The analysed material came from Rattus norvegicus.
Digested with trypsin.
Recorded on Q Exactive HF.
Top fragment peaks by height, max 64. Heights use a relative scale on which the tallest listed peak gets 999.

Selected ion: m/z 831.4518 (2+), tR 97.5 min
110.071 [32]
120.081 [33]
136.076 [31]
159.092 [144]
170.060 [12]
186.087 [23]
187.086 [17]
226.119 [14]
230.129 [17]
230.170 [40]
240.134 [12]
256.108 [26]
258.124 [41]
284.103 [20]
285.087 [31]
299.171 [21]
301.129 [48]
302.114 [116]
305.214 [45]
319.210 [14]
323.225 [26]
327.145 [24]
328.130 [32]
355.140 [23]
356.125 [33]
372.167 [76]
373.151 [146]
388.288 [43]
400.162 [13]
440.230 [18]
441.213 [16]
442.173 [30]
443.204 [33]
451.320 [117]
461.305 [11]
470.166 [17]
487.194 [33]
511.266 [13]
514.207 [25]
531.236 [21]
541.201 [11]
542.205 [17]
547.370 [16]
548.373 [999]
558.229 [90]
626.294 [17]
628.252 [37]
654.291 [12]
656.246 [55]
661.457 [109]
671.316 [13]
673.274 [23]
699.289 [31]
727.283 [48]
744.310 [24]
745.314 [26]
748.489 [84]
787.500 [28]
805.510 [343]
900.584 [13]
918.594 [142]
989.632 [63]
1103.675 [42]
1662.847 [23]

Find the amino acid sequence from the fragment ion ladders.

Charge 2+ and m/z 831.4518 put the neutral mass of the precursor at 1660.889 Da.

From a start of water plus a proton (19.018), the y ions read from the C-terminal end:
y1 451.320: +432.302 = K(+304.21)
y2 548.373: +97.053 = P
y3 661.457: +113.084 = L/I
y4 748.489: +87.032 = S
y5 805.510: +57.021 = G
y6 918.594: +113.084 = L/I
y7 989.632: +71.038 = A
y8 1103.675: +114.043 = N
The gap from the last y ion to the whole peptide (MH+) is 558.22, which corresponds to residues left unassigned

b series read N-terminus first; origin at a proton (1.007):
b2 302.114: +301.107 = maybe D + W; order not shown
b3 373.151: +71.037 = A
b5 673.274: +300.123 = maybe H + Y, or N + W; order not shown
b6 744.310: +71.036 = A

From b 373.151, y 1103.675 and the neutral mass: 186.08 = W

Result: <301.107>AWNALGSLPK[+304.2071], incomplete where a mass is shown. Read L as L or I.

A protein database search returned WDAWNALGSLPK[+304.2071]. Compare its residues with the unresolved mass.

WD weighs 301.106, for the gap of 301.107.
Its calculated mass is 1660.890 Da, and the precursor gives 1660.889.

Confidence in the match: 0.99
Fragment annotation:
| m/z | ion |
|---|---|
| 451.320 | y1 |
| 548.373 | y2 |
| 661.457 | y3 |
| 748.489 | y4 |
| 805.510 | y5 |
| 918.594 | y6 |
| 989.632 | y7 |
| 1103.675 | y8 |
| 302.114 | b2 |
| 373.151 | b3 |
| 673.274 | b5 |
| 744.310 | b6 |
| 787.500 | y5-H2O |
| 900.584 | y6-H2O |
| 284.103 | b2-H2O |
| 355.140 | b3-H2O |
| 656.246 | b5-NH3 |
| 727.283 | b6-NH3 |
| 186.087 | int(NA) |
| 230.129 | int(AW-CO) |
| 258.124 | int(AW) |
| 299.171 | int(NAL) |
| 301.129 | int(WN) |
| 372.167 | int(AWN) |
| 443.204 | int(AWNA) |
| 487.194 | int(DAWN) |
| 159.092 | immonium W |
| 305.214 | intact tag |